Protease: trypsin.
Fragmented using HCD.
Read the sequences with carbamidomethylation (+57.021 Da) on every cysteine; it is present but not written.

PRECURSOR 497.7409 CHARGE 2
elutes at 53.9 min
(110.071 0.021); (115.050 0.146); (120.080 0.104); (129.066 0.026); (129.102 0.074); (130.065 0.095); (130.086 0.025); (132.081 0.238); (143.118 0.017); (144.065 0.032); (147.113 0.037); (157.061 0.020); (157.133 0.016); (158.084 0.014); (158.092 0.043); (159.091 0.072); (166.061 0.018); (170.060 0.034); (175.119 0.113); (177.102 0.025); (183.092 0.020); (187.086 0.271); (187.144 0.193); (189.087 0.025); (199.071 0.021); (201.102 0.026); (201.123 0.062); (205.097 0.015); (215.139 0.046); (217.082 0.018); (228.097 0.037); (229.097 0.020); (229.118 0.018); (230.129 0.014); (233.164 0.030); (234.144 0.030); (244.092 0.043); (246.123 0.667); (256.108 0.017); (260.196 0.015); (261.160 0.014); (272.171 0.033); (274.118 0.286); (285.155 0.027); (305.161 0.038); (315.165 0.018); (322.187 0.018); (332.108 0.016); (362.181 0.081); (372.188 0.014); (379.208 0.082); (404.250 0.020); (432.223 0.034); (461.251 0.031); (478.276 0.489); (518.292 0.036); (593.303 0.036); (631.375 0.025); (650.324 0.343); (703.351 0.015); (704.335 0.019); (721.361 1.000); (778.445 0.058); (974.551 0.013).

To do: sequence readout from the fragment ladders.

A neutral mass of 993.467 Da follows from the precursor at m/z 497.7409 with charge 2+.

y ions: C-terminus first, starting mass water plus a proton (19.018):
y1 175.119: +156.101 = R
y2 322.187: +147.068 = F
y3 379.208: +57.021 = G
y4 478.276: +99.068 = V
y5 593.303: +115.027 = D
y6 650.324: +57.021 = G
y7 721.361: +71.037 = A
Gap from the last y ion to MH+: 273.11 = a gap consistent with C(+57.02) + L/I, or S + W

Together the steps give (273.11 Da)AGDVGFR, with each open stretch written as its mass.

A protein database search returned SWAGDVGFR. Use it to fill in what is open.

273.11 Da is SW, whose residues add up to 273.111.
Whole peptide: calculated 993.467 Da, measured 993.467.

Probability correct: 99%
Interpreted peaks:
y1: 175.119
y2: 322.187
y3: 379.208
y4: 478.276
y5: 593.303
y6: 650.324
y7: 721.361
b2: 274.118
y1-NH3: 158.092
y2-NH3: 305.161
y3-NH3: 362.181
y4-NH3: 461.251
y7-H2O: 703.351
y7-NH3: 704.335
b2-H2O: 256.108
a2: 246.123
internal AG: 129.066
internal GF-CO: 177.102
internal GF: 205.097
internal AGD: 244.092
Imm-F: 120.080
Imm-W: 159.091